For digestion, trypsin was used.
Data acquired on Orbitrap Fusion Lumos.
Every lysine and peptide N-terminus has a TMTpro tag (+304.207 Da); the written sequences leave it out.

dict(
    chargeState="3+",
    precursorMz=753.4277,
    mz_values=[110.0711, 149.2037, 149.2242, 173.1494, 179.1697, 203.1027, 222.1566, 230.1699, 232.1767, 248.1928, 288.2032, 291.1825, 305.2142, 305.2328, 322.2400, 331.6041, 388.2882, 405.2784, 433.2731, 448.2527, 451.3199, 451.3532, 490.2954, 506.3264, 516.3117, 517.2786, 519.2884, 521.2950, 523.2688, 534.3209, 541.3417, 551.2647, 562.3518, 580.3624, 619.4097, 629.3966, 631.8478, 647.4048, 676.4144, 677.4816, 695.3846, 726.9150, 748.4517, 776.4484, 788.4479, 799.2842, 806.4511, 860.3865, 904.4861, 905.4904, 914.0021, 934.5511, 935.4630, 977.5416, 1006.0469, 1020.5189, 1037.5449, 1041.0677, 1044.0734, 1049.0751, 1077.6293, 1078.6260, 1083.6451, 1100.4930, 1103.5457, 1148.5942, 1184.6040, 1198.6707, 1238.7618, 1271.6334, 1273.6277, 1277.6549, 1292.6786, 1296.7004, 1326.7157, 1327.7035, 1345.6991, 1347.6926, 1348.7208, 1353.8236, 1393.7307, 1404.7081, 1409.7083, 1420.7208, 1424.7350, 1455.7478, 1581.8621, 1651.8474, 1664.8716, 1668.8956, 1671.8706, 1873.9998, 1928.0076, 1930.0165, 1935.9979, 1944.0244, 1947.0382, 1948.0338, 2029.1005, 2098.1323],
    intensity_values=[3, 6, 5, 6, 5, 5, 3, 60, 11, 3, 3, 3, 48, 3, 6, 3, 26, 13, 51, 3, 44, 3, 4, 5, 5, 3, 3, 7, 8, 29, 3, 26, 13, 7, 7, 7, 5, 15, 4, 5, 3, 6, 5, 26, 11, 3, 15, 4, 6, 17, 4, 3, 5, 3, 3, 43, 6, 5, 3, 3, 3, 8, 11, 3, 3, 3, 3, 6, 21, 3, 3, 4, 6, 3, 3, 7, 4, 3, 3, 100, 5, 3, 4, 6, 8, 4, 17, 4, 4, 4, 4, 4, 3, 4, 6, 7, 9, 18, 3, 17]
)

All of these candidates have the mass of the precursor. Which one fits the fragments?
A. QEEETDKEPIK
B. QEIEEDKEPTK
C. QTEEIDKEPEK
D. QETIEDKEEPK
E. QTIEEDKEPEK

Select E (QTIEEDKEPEK).

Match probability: 99%
Marked peaks:
mz,ion
451.3199,y1 +K
580.3624,y2 +E
806.4511,y4 +EP
1238.7618,y5 +K
433.2731,b1 +Q
534.3209,b2 +T
647.4048,b3 +I
776.4484,b4 +E
905.4904,b5 +E
1020.5189,b6 +D
726.9150,b7++ +K
1581.8621,b8 +E
904.4861,b10++ +PE
562.3518,y2-H2O
788.4479,y4-H2O
516.3117,b2-H2O
629.3966,b3-H2O
405.2784,a1
506.3264,a2
619.4097,a3
748.4517,a4
305.2142,cleaved tag